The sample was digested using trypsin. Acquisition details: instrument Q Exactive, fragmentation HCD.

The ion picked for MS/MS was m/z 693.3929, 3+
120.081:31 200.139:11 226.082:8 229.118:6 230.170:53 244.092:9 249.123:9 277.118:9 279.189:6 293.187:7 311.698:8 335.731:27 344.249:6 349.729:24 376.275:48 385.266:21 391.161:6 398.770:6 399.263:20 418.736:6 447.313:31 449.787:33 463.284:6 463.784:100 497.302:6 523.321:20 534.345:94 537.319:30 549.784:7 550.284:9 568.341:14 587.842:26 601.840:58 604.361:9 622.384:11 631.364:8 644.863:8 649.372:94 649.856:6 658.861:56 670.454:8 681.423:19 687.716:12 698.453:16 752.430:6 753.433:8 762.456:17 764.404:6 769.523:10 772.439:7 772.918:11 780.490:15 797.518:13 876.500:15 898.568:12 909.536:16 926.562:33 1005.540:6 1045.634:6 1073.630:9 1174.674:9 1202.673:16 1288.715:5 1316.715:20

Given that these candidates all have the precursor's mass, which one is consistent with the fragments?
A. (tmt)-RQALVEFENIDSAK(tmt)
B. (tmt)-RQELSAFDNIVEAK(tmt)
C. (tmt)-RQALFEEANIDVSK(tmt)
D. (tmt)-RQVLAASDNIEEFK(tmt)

(tmt)-RQALVEFENIDSAK(tmt), candidate A.

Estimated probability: 99%
Matched peaks:
immonium F	120.081
EN-H2O internal	226.082
VE internal	229.118
cleaved tag	230.170
EN internal	244.092
EF-CO internal	249.123
EF internal	277.118
b3++	293.187
b4++	349.729
y1	376.275
FEN internal	391.161
b5++	399.263
y2	447.313
b6++	463.784
b2-NH3	497.302
y3	534.345
b7++	537.319
b3-NH3	568.341
b8++	601.840
y4-H2O	631.364
y4	649.372
b9-H2O++	649.856
b9++	658.861
a4	670.454
b4-NH3	681.423
p-NH3+++	687.716
b4	698.453
y5	762.456
b11-NH3++	764.404
a5	769.523
b11++	772.918
b5-NH3	780.490
b5	797.518
y6	876.500
a6	898.568
b6-NH3	909.536
b6	926.562
y7	1005.540
a7	1045.634
b7	1073.630
a8	1174.674
b8	1202.673
a9	1288.715
b9	1316.715